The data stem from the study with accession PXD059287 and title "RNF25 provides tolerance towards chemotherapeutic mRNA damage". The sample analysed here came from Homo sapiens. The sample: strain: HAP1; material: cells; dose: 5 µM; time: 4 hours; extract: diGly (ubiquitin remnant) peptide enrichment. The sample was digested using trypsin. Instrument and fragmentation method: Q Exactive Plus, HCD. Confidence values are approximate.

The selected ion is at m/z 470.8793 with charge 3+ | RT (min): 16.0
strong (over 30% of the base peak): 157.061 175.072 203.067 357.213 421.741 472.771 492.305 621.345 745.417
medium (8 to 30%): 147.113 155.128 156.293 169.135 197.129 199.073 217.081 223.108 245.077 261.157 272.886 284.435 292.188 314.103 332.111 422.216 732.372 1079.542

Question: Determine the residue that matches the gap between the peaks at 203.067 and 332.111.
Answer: Observed difference: 129.044. Matching residue: glutamate (E). Residue mass: 129.043.

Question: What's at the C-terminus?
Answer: Lysine, i.e. K.

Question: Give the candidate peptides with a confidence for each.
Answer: SDESDQQESLHK(+8.01), probability 99%

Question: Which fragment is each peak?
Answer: 155.13 (y1) | 292.19 (y2) | 492.31 (y4) | 621.35 (y5) | 203.07 (b2) | 332.11 (b3) | 314.10 (b3-H2O) | 175.07 (a2)

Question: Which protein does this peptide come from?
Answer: Translation initiation factor eIF2B subunit beta (EIF2B2, P49770), residues 100 to 111.

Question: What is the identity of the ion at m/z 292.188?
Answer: What appears at m/z 292.188 is y2, namely the last 2 residues (HK), charge 1+.

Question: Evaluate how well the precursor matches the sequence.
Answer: Theoretical m/z = 470.8789, thus error = +0.7 ppm.